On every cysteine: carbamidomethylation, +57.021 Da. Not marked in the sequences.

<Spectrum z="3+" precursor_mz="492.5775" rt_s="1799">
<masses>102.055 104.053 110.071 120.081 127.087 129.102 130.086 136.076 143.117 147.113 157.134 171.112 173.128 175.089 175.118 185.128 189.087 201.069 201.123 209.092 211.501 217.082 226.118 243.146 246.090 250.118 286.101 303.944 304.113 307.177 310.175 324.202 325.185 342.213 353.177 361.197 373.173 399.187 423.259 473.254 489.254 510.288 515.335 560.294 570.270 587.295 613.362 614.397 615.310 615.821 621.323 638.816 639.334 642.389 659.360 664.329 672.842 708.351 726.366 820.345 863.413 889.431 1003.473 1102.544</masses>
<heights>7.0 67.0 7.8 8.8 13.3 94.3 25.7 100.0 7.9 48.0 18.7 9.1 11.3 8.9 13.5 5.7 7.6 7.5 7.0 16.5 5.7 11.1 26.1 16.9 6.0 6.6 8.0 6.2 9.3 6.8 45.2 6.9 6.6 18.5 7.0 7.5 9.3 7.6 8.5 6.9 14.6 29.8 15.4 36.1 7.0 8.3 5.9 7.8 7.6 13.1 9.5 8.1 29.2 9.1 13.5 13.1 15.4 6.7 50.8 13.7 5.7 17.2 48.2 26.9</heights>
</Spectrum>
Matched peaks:
m/z 147.113: y1 +K
m/z 310.175: y2 +Y
m/z 423.259: y3 +L
m/z 510.288: y4 +S
m/z 639.334: y5 +E
m/z 726.366: y6 +S
m/z 889.431: y7 +Y
m/z 1003.473: y8 +N
m/z 1102.544: y9 +V
m/z 615.821: y10++ +K
m/z 672.842: y11++ +N
m/z 246.090: b2 +MN
m/z 473.254: b4 +KV
m/z 587.295: b5 +N
m/z 129.102: y1-H2O
m/z 130.086: y1-NH3
m/z 621.323: y5-H2O
m/z 708.351: y6-H2O
m/z 664.329: y11-NH3++
m/z 570.270: b5-NH3
m/z 173.128: internal SL-CO
m/z 189.087: internal SE-CO
m/z 201.123: internal SL
m/z 217.082: internal SE
m/z 243.146: internal NK
m/z 286.101: internal SES-H2O
m/z 304.113: internal SES
m/z 342.213: internal NKV
m/z 102.055: imm. E
m/z 104.053: imm. M
m/z 136.076: imm. Y
Proposed peptide: MNKVNYSESLYK (confidence 0.99)
Modifications: none
Molecular formula: C65H102N16O21S
Theoretical neutral mass: 1474.7126 Da
Matched intensity: 69%
Cleavages seen: 11 of 11
Protein match: Nebulin (Neb, A0A571BF58)
Taxon: Mus musculus
Measured neutral mass: 1474.711 Da

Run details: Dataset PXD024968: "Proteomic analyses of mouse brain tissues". This sample is of Mus musculus origin. The protein sample was treated with trypsin for digestion. Fragmentation by HCD; spectra measured on Q Exactive HF.